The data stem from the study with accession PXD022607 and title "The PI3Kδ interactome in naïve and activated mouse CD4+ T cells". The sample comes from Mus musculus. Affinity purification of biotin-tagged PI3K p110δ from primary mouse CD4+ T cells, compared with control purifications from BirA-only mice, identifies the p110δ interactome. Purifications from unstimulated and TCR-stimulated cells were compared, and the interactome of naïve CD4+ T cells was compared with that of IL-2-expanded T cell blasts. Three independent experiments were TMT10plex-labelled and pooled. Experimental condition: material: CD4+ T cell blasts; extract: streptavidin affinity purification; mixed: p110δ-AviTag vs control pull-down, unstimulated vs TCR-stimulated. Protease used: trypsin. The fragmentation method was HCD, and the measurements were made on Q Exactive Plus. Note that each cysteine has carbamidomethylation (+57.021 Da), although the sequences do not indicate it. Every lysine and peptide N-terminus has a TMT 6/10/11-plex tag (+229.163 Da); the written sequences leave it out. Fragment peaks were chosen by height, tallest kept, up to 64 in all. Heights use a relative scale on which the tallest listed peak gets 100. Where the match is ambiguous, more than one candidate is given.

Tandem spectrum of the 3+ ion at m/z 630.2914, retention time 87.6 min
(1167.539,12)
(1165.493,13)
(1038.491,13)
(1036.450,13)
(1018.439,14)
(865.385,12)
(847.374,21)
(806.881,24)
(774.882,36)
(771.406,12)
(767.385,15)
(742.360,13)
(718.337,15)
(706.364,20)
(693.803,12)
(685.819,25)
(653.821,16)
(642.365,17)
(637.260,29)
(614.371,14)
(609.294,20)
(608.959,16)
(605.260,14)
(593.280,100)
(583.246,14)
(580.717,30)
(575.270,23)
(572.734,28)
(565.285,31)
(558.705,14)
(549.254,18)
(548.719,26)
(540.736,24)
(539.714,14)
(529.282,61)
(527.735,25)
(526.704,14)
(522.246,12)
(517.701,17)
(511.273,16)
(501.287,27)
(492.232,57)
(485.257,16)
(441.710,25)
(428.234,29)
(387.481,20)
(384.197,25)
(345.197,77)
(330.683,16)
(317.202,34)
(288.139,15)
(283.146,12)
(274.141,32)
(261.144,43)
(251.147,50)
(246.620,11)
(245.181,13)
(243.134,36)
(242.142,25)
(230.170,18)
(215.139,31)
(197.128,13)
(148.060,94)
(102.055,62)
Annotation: Imm-E (102.06), y1 (148.06), cleaved tag (230.17), y2-H2O (243.13), y2 (261.14), a1 (317.20), b1 (345.20), b2-CH4SO (428.23), b2 (492.23), b3-CH4SO (529.28), a3 (565.29), b3-H2O (575.27), b3 (593.28), p-CH4SO^3 (608.96), p-CH4SO^3 M+1 (609.29), b4-CH4SO (642.37), b4 (706.36), b5-CH4SO (771.41), y9-H2O (1036.45), y10-H2O (1165.49)
Top hit: DM(ox)TLEGDDLILEIE + a potassium ion in place of a proton (+37.956 Da) (site open) [90%]
Neutral mass: 1887.852 Da